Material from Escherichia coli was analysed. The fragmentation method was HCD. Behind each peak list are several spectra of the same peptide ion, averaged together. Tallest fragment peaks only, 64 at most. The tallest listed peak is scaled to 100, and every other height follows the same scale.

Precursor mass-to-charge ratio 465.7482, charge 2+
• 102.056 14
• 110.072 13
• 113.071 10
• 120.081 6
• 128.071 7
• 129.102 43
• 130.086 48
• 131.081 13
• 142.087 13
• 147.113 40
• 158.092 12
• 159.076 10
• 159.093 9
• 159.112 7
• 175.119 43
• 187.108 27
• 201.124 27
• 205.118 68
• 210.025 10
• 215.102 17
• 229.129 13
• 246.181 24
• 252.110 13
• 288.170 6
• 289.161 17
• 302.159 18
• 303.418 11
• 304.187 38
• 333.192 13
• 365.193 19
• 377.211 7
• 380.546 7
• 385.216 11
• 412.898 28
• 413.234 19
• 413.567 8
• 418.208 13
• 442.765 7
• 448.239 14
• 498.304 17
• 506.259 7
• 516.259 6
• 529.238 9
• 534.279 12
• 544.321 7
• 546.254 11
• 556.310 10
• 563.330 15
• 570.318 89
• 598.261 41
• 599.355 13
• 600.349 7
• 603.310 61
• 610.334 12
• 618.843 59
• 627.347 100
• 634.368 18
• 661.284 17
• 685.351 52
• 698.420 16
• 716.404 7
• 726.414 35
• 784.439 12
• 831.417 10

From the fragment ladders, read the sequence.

With m/z 465.7482 and charge 2+, the precursor has a neutral mass of 929.482 Da.

y ladder, read from the C-terminal end, beginning with water plus a proton (19.018):
y1 175.119: +156.101 = R
y3 377.211: +202.092 = a gap (could be A + M, or C + V, or T + T, in either order)
y4 506.259: +129.048 = E
y5 603.310: +97.051 = P
y6 716.404: +113.094 = L/I
y7 831.417: +115.013 = D
From the last y ion to the intact peptide (MH+): 99.07 = V

Together the steps give VDLPE[202.092 Da]R, with each open stretch written as its mass. Leu and Ile weigh the same, so both are written L.

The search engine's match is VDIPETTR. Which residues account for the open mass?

202.092 = TT (calculated 202.095)
The peptide's calculated mass is 929.482 Da.

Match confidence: confident, 99%
Matched peaks: 102.056: imm. E; 158.092: y1-NH3; 175.119: y1; 187.108: a2; 215.102: b2; 302.159: y5^2; 377.211: y3; 506.259: y4; 603.310: y5; 716.404: y6; 831.417: y7